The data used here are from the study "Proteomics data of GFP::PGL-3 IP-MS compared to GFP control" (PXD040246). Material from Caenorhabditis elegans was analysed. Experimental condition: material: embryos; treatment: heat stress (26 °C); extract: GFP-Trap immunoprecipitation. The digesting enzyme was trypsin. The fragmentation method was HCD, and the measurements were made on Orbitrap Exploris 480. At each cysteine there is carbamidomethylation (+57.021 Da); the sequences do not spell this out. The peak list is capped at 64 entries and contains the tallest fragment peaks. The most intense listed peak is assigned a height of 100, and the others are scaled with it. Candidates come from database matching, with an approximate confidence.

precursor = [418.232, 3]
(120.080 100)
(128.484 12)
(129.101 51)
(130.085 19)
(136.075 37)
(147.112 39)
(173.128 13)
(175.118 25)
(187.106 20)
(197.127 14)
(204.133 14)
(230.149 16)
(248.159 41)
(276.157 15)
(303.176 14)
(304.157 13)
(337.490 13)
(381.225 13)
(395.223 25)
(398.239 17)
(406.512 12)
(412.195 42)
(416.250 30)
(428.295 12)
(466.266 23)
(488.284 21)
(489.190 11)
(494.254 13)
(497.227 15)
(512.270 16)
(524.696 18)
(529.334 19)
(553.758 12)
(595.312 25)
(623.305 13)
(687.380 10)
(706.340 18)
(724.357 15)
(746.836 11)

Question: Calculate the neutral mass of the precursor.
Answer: 1251.674 Da, calculated as (m/z − 1.00728) × 3.

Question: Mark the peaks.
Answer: 147.112: y1 +K, 248.159: y2 +T, 395.223: y3 +F, 466.266: y4 +A, 595.312: y5 +E, 724.357: y6 +E, 416.250: b4, 529.334: b5 +L, 129.101: y1-H2O, 130.085: y1-NH3, 230.149: y2-H2O, 706.340: y6-H2O, 398.239: b4-H2O, 494.254: b9-H2O^2, 120.080: F immonium

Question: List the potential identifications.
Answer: KVTSLEEAFTK
P(correct): 0.99

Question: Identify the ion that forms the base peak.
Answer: The signal at m/z 120.080 corresponds to F immonium, namely the immonium ion of phenylalanine.

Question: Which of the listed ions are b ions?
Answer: b4 and b5.

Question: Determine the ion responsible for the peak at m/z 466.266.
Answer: m/z 466.266 represents y4, namely the last 4 residues (AFTK), charge 1+.